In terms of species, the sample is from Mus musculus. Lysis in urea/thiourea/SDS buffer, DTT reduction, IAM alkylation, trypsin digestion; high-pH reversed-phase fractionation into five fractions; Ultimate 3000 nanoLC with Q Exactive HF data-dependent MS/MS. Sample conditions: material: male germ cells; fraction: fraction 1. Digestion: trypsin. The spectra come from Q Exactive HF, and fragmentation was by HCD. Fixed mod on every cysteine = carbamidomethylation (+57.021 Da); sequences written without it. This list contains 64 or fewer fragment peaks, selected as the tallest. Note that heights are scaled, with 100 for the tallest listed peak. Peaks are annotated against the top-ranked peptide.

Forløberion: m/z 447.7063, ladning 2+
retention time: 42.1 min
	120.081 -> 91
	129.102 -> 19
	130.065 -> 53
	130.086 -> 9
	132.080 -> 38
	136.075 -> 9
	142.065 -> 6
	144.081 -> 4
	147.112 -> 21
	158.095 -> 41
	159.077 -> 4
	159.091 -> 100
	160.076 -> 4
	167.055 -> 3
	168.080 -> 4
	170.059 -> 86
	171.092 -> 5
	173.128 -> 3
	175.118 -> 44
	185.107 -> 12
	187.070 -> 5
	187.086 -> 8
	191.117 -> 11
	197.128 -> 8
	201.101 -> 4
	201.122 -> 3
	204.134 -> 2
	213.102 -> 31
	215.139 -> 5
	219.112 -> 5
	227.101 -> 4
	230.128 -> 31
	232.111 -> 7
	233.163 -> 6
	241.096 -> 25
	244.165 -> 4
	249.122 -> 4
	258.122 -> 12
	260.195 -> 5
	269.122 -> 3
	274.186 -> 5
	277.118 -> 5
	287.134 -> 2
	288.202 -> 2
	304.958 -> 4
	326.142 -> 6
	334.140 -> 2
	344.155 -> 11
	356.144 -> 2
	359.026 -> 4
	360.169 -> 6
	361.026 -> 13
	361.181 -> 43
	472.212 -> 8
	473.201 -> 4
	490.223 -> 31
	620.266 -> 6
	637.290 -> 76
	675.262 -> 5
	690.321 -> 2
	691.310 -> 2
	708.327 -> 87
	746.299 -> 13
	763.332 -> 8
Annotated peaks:
y1: 175.118
y3: 361.181
y4: 490.223
y5: 637.290
y6: 708.327
b2: 258.122
y2-17: 287.134
y3-17: 344.155
y4-18: 472.212
y4-17: 473.201
y5-17: 620.266
y6-18: 690.321
a2: 230.128
internal EG-28: 159.077
internal EG: 187.070
internal AF-28: 191.117
internal AF: 219.112
internal FE-28: 249.122
internal FE: 277.118
internal FEG: 334.140
immonium F: 120.081
immonium W: 159.091
Peptide: WAFEGER
Confidence in the match: 0.99
PTMs: none
Calculated monoisotopic mass: 893.4032 Da
Matched intensity: 54%
Bonds covered: 5 of 6
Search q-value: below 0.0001
From protein: Mevalonate kinase (Mvk, Q9R008)
Observed mass: 893.398 Da
Residues whose order the peaks leave open: G5-E6